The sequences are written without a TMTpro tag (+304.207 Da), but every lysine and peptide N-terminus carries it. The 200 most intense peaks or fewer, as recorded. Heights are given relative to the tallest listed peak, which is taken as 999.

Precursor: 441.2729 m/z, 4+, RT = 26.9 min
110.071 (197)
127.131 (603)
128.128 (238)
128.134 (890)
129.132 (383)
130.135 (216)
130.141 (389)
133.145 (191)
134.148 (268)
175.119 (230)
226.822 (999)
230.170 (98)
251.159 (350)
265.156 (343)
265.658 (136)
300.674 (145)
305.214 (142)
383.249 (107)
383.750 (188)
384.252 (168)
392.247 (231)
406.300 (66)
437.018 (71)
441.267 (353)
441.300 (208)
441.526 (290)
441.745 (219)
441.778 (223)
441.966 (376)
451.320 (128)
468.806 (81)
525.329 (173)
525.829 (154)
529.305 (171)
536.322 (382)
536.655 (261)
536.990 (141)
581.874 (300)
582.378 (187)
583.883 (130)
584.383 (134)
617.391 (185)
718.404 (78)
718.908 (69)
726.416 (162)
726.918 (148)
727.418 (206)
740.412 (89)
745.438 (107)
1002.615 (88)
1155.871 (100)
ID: SHALNATKRR
How sure: 99%
PTMs: only the fixed ones; Chemical formula: C63[13C]14H134N22[15N]4O20; Monoisotopic mass: 1761.0619 Da; Precursor mass error: +0.3 ppm; Backbone bonds with an ion: 5 of 9; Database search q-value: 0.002; Observed mass: 1761.062 Da
Assignments: 128.134 = reporter, 127.131 = reporter, 130.141 = reporter, 129.132 = reporter, 265.156 = b2++, 581.874 = y7++, 134.148 = reporter, 128.128 = reporter, 392.247 = b1, 175.119 = y1, 130.135 = reporter, 110.071 = imm. H, 133.145 = reporter, 582.378 = y7++ M+1, 617.391 = y8++, 525.329 = y6++, 529.305 = b2, 525.829 = y6++ M+1, 300.674 = b3++, 305.214 = whole tag, 265.658 = b2++ M+1, 437.018 = precursor-NH3++++

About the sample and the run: Protease: trypsin. MS instrument: Orbitrap Fusion Lumos.